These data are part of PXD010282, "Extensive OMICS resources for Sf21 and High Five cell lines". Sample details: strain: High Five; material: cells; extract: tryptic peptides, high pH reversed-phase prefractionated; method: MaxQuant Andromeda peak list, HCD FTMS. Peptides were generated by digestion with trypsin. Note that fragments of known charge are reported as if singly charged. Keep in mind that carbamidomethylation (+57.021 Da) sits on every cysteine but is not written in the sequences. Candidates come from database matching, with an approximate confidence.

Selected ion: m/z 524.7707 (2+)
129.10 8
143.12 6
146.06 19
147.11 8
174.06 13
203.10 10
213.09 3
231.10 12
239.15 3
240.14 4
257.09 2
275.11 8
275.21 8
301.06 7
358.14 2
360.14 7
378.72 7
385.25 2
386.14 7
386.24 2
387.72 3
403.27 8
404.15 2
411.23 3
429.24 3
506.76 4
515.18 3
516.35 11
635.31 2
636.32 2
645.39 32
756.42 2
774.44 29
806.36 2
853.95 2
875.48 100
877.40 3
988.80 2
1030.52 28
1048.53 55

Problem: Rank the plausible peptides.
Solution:
1) (+42.01)-MTEEIQKK, 0.99

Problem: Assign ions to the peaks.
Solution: 147.11 [y1], 275.21 [y2], 403.27 [y3], 516.35 [y4], 645.39 [y5], 774.44 [y6], 387.72 [y6^2], 875.48 [y7], 174.06 [b1], 275.11 [b2], 404.15 [b3], 129.10 [y1-H2O], 385.25 [y3-H2O], 386.24 [y3-NH3], 756.42 [y6-H2O], 378.72 [y6-H2O^2], 429.24 [y7-H2O^2], 257.09 [b2-H2O], 386.14 [b3-H2O], 515.18 [b4-H2O], 146.06 [a1], 1048.53 [precursor], 203.10 [int. TE-CO], 213.09 [int. TE-H2O], 231.10 [int. TE], 360.14 [int. TEE]

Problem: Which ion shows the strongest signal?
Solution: m/z 875.48: y7, the last 7 residues (TEEIQKK), charge 1+.

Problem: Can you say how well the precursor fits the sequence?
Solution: Computed m/z 524.7708, giving -0.2 ppm error.